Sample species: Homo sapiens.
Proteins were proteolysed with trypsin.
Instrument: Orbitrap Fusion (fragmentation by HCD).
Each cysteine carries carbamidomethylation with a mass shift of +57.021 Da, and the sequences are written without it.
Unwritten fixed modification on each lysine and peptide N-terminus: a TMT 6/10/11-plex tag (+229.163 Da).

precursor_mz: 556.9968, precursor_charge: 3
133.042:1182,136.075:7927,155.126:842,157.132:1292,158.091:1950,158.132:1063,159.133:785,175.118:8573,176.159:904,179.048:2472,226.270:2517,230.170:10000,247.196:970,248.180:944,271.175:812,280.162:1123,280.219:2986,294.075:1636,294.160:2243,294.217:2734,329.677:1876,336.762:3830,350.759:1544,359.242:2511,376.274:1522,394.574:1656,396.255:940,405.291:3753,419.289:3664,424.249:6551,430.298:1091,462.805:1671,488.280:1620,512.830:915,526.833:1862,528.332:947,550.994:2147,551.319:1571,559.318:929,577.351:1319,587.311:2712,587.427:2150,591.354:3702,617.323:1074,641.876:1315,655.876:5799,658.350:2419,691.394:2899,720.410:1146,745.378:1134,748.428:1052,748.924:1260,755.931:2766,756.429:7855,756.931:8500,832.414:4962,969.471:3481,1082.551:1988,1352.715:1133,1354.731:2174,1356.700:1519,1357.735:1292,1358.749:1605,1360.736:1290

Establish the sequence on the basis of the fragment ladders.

For precursor m/z 556.9968 and charge 3+: neutral mass 1667.969 Da.

y series from the C-terminal end, starting value H2O + H+ (19.018):
y1 175.118: +156.100 = R
y3 359.242: +184.124 = possibly A + L/I
y4 488.280: +129.038 = E
y5 617.323: +129.043 = E
y6 745.378: +128.055 = Q
y7 832.414: +87.036 = S
y8 969.471: +137.057 = H
y9 1082.551: +113.080 = L/I
The whole peptide (MH+) lies 586.42 above the last y ion, matching K(+229.16) with the terminal +229.16

So far the sequence reads KLHSQEE[184.124]R, with masses in place of the unread parts. L = Leu or Ile.

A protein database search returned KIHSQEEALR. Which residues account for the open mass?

AL accounts for the 184.124 gap (calc. 184.121).
Its calculated mass is 1667.972 Da, and the precursor gives 1667.969.

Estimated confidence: 0.99
Matched peaks:
158.091 → y1-NH3
175.118 → y1
230.170 → intact tag
271.175 → y2-NH3
294.217 → b1^2
350.759 → b2^2
359.242 → y3
419.289 → b3^2
462.805 → b4^2
488.280 → y4
526.833 → b5^2
550.994 → precursor-H2O^3
551.319 → precursor-NH3^3
587.427 → b1
591.354 → b6^2
617.323 → y5
655.876 → b7^2
691.394 → b8^2
745.378 → y6
832.414 → y7
969.471 → y8
1082.551 → y9